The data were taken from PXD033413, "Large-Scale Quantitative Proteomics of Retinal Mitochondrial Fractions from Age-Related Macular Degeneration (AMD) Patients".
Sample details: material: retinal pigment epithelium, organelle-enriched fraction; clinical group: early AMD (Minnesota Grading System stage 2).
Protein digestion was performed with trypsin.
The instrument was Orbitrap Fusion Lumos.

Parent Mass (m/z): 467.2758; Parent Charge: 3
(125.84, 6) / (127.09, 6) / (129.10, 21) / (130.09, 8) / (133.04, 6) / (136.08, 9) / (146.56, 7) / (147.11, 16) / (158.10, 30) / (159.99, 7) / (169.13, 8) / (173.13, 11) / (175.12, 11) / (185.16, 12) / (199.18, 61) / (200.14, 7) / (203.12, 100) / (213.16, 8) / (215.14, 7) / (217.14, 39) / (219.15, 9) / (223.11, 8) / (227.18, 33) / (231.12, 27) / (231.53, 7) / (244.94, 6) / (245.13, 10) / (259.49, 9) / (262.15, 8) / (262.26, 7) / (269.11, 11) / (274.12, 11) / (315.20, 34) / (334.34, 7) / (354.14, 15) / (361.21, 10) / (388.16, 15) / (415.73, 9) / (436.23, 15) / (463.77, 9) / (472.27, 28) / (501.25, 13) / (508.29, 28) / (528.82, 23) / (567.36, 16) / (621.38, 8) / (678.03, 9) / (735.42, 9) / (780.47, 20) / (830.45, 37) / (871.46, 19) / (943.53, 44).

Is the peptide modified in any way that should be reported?
Yes; carbamidomethylation on C6.

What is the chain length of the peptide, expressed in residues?
It contains 12 residues.

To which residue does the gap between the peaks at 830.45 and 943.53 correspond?
The observed gap, 113.08, agrees with the residue mass of leucine or isoleucine (L/I), 113.08.

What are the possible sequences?
MVILLC(cam)NLKPAK (confidence 0.99)

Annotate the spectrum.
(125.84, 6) none / (127.09, 6) none / (129.10, 21) y1-H2O / (130.09, 8) y1-NH3 / (133.04, 6) C(cam) immonium / (136.08, 9) none / (146.56, 7) none / (147.11, 16) y1 / (158.10, 30) none / (159.99, 7) none / (169.13, 8) none / (173.13, 11) none / (175.12, 11) none / (185.16, 12) none / (199.18, 61) none / (200.14, 7) y2-H2O / (203.12, 100) a2 / (213.16, 8) none / (215.14, 7) none / (217.14, 39) none / (219.15, 9) none / (223.11, 8) none / (227.18, 33) none / (231.12, 27) b2 / (231.53, 7) none / (244.94, 6) none / (245.13, 10) none / (259.49, 9) none / (262.15, 8) none / (262.26, 7) none / (269.11, 11) none / (274.12, 11) none / (315.20, 34) y3 / (334.34, 7) none / (354.14, 15) none / (361.21, 10) none / (388.16, 15) LC(cam)N internal / (415.73, 9) y7++ / (436.23, 15) none / (463.77, 9) none / (472.27, 28) y8++ / (501.25, 13) LLC(cam)N internal / (508.29, 28) none / (528.82, 23) y9++ / (567.36, 16) none / (621.38, 8) none / (678.03, 9) none / (735.42, 9) none / (780.47, 20) none / (830.45, 37) y7 / (871.46, 19) none / (943.53, 44) y8.

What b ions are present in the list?
b2.

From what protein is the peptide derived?
Aminoacyl tRNA synthase complex-interacting multifunctional protein 1 (AIMP1, Q12904), residues 206 to 217.

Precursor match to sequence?
Calculated m/z: 467.2770; error: -2.5 ppm.

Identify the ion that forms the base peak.
The peak at m/z 203.12 is a2: the first 2 residues (MV), charge 1+, minus CO.